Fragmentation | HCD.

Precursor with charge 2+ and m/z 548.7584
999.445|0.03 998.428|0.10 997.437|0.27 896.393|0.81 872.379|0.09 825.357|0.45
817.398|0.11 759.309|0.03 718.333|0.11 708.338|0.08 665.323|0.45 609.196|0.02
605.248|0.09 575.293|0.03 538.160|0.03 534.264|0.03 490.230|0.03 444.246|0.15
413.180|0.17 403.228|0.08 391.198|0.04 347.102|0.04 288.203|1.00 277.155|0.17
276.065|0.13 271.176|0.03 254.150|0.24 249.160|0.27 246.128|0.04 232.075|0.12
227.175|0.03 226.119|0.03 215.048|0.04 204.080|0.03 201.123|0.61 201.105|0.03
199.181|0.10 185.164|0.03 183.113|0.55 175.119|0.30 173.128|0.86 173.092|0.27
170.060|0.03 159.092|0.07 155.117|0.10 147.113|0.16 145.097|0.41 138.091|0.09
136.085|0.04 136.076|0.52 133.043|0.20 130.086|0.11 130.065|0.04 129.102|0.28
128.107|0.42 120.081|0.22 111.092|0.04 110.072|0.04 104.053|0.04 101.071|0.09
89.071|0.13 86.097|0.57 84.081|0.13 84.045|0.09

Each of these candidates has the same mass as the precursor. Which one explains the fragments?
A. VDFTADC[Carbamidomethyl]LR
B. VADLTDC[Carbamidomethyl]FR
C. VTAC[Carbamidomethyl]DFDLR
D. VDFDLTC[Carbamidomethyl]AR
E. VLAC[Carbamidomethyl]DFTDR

C
Matched b and y ions stand at 4 for A, 2 for B, 9 for C, 2 for D and 3 for E.

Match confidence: 0.99
Fragment assignments: y1 = 175.119; y2 = 288.203; y3 = 403.228; y5 = 665.323; y6 = 825.357; y6 2+ = 413.180; y7 = 896.393; y8 = 997.437; b2 = 201.123; y2-NH3 = 271.176; b2-H2O = 183.113; b3-H2O = 254.150; a2 = 173.128; internal TA-CO = 145.097; internal TA = 173.092; internal AC[Carbamidomethyl]-CO = 204.080; internal AC[Carbamidomethyl] = 232.075; internal C[Carbamidomethyl]D = 276.065; internal AC[Carbamidomethyl]D = 347.102; internal C[Carbamidomethyl]DFD = 538.160; immonium L/I = 86.097; immonium F = 120.081; immonium C(cam) = 133.043